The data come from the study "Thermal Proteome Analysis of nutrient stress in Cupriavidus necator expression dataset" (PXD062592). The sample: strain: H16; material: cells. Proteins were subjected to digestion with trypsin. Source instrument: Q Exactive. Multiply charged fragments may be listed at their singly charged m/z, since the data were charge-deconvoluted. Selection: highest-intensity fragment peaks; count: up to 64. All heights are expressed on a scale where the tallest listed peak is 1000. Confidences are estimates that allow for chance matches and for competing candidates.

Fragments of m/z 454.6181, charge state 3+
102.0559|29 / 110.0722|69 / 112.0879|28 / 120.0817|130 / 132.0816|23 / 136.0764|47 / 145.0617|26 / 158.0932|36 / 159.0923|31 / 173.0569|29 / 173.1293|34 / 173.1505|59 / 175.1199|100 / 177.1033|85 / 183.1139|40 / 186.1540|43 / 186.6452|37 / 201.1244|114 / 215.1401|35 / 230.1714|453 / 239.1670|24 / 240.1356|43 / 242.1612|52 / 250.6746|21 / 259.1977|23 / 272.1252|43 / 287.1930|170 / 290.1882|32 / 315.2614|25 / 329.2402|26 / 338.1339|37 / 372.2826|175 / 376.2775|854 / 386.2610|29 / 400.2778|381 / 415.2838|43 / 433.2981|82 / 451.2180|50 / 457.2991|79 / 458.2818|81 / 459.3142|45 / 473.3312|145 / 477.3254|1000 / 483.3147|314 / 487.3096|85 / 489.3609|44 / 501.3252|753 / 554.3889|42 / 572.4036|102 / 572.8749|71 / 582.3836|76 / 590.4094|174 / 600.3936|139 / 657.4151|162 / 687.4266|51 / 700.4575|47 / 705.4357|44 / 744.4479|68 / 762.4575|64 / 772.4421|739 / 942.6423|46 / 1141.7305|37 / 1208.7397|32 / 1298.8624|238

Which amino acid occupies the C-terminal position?
K = lysine.

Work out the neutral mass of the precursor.
Take the m/z, subtract 1.00728, multiply what remains by 3, and you get 1360.832 Da.

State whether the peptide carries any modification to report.
Modified: yes (a TMT 6/10/11-plex tag on the N-terminus and a TMT 6/10/11-plex tag on K9).

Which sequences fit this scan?
  (tmt)-GITVGDLTK(tmt) (prob. 99%)

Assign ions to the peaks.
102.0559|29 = unassigned / 110.0722|69 = unassigned / 112.0879|28 = unassigned / 120.0817|130 = unassigned / 132.0816|23 = unassigned / 136.0764|47 = unassigned / 145.0617|26 = internal-GD-CO / 158.0932|36 = unassigned / 159.0923|31 = unassigned / 173.0569|29 = internal-GD / 173.1293|34 = internal-TV-CO / 173.1505|59 = unassigned / 175.1199|100 = unassigned / 177.1033|85 = unassigned / 183.1139|40 = internal-TV-H2O / 186.1540|43 = unassigned / 186.6452|37 = unassigned / 201.1244|114 = internal-TV / 215.1401|35 = internal-IT / 230.1714|453 = cleaved tag / 239.1670|24 = y2^2 / 240.1356|43 = unassigned / 242.1612|52 = unassigned / 250.6746|21 = unassigned / 259.1977|23 = a1 / 272.1252|43 = internal-VGD / 287.1930|170 = b1 / 290.1882|32 = unassigned / 315.2614|25 = unassigned / 329.2402|26 = unassigned / 338.1339|37 = unassigned / 372.2826|175 = a2 / 376.2775|854 = y1 / 386.2610|29 = unassigned / 400.2778|381 = b2 / 415.2838|43 = unassigned / 433.2981|82 = unassigned / 451.2180|50 = unassigned / 457.2991|79 = unassigned / 458.2818|81 = unassigned / 459.3142|45 = y2-H2O / 473.3312|145 = a3 / 477.3254|1000 = y2 / 483.3147|314 = b3-H2O / 487.3096|85 = unassigned / 489.3609|44 = unassigned / 501.3252|753 = b3 / 554.3889|42 = unassigned / 572.4036|102 = y3-H2O / 572.8749|71 = unassigned / 582.3836|76 = b4-H2O / 590.4094|174 = y3 / 600.3936|139 = b4 / 657.4151|162 = b5 / 687.4266|51 = y4-H2O / 700.4575|47 = unassigned / 705.4357|44 = y4 / 744.4479|68 = y5-H2O / 762.4575|64 = y5 / 772.4421|739 = b6 / 942.6423|46 = unassigned / 1141.7305|37 = unassigned / 1208.7397|32 = unassigned / 1298.8624|238 = unassigned

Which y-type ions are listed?
y1, y2, y3, y4 and y5.

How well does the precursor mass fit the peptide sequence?
Error in ppm: -0.5 (calculated m/z 454.6183).

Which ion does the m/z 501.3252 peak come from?
At m/z 501.3252 the ion is b3, which denotes the first 3 residues (GIT), charge 1+.

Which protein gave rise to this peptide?
Large ribosomal subunit protein uL10 (rplJ, Q0K604), residues 32 to 40.